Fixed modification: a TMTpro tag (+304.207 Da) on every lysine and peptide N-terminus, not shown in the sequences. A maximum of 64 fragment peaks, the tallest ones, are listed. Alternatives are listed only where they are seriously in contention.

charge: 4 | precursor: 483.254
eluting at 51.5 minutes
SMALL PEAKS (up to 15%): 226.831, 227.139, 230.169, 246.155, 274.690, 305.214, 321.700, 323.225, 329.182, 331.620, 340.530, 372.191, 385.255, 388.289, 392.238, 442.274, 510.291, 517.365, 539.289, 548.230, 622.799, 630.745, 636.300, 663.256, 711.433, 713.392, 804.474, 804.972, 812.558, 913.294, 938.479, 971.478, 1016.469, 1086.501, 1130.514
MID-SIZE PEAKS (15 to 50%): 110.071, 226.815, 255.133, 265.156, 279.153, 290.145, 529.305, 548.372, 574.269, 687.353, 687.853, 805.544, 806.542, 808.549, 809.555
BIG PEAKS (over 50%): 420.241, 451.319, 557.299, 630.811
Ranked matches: {"DHILNTIRDEEDR": "very high, 99%"}
Elemental formula: C74[13C]7H133N23[15N]2O29 | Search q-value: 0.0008 | Taxon: Bdellovibrio bacteriovorus
What each peak is: y2 (290.145), y4 (548.230), y5 (663.256), y9^2+ (574.269), y10^2+ (630.811), y11^2+ (687.353), b1 (420.241), b2 (557.299), b2^2+ (279.153), b4^2+ (392.238), y8-NH3 (1016.469), y9-NH3 (1130.514), b2-H2O (539.289), a2 (529.305), internal-LNT (329.182), imm(H) (110.071), whole tag (305.214), y11^2+ iso1 (687.853)

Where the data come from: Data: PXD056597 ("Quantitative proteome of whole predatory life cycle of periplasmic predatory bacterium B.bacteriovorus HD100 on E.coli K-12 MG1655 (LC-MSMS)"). The biological source of the sample is Bdellovibrio bacteriovorus HD100. The sample: strain: HD100 and K-12 MG1655; material: cell pellet; genotype: wild type; medium: Ca/HEPES buffer. The protease used was trypsin. Which instrument? Orbitrap Fusion Lumos.